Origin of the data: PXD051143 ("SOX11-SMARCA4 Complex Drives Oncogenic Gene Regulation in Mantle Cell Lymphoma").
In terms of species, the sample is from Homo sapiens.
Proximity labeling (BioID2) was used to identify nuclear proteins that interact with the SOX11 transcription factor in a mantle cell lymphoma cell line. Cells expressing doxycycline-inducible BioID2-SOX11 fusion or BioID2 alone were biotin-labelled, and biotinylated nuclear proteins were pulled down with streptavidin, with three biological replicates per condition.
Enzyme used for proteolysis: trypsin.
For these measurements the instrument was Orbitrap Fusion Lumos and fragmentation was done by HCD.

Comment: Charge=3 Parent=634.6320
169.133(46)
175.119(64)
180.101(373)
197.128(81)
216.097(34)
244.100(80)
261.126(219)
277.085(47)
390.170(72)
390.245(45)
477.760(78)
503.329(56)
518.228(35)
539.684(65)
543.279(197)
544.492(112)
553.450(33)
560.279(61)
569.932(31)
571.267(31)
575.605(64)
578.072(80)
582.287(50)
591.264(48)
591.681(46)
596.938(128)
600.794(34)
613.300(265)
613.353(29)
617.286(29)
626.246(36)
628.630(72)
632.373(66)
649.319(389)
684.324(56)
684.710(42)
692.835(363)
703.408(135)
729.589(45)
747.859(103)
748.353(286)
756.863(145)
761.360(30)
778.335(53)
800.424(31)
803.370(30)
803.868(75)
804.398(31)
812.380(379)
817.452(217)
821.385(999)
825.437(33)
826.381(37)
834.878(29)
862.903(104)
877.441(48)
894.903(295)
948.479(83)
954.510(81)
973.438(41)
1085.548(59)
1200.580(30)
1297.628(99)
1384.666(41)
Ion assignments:
mz,ion
821.385,y14²⁺
649.319,y11²⁺
812.380,y14-H2O²⁺
692.835,y12²⁺
894.903,y15²⁺
748.353,y13-NH3²⁺
613.300,parent-CH4SO³⁺
261.126,b2
817.452,y7
543.279,y9²⁺
756.863,y13²⁺
703.408,y6
596.938,y15³⁺
862.903,y15-CH4SO²⁺
747.859,y13-H2O²⁺
1297.628,y11
954.510,y8
197.128,b2-CH4SO
477.760,y8²⁺
390.170,b3
628.630,parent-H2O³⁺
632.373,y5
175.119,y1
1085.548,y9
503.329,y4
684.324,y12-NH3²⁺
277.085,int M(ox)E
390.245,y3
1384.666,y12
518.228,b4
216.097,int QS
600.794,y10²⁺
800.424,y7-NH3
1200.580,y10
Possible sequences:
1) IM(ox)EQSPDMHNAEISKR	secure, 99%
Mods: oxidation on M2; Matched intensity: 75%; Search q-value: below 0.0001; Observed mass: 1900.874 Da; Order not shown by the fragments: S14-K15